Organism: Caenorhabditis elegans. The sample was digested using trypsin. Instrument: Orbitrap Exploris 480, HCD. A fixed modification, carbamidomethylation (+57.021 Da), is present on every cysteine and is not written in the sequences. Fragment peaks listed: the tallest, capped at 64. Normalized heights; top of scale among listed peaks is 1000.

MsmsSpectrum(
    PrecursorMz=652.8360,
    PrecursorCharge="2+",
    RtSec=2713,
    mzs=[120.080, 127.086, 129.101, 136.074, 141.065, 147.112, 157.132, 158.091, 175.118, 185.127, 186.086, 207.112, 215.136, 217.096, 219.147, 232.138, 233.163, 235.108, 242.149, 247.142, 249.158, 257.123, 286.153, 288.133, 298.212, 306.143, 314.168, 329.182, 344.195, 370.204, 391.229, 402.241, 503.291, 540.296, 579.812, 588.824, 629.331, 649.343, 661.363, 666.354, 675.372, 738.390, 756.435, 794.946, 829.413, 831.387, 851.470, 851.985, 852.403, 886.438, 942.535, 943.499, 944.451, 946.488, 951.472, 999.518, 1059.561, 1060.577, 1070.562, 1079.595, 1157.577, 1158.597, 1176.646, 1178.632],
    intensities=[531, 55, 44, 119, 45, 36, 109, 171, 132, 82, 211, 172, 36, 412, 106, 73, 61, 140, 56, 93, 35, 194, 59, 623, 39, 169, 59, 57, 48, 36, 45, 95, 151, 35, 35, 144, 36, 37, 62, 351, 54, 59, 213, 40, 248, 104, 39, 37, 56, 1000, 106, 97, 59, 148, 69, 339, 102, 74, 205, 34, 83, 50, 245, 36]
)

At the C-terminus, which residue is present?
It is arginine (R).

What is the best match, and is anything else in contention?
- FSALGYYTGIGR, firm, 99%

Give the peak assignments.
175.118,y1
232.138,y2
402.241,y4
503.291,y5
666.354,y6
829.413,y7
886.438,y8
999.518,y9
1070.562,y10
1157.577,y11
235.108,b2
306.143,b3
158.091,y1-NH3
217.096,b2-H2O
288.133,b3-H2O
207.112,a2
157.132,internal AL-CO
185.127,internal AL
242.149,internal ALG
329.182,internal SALG
120.080,immonium F
136.074,immonium Y

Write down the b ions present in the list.
b2 and b3.

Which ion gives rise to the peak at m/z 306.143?
Peak m/z 306.143 -> b3: the first 3 residues (FSA), charge 1+.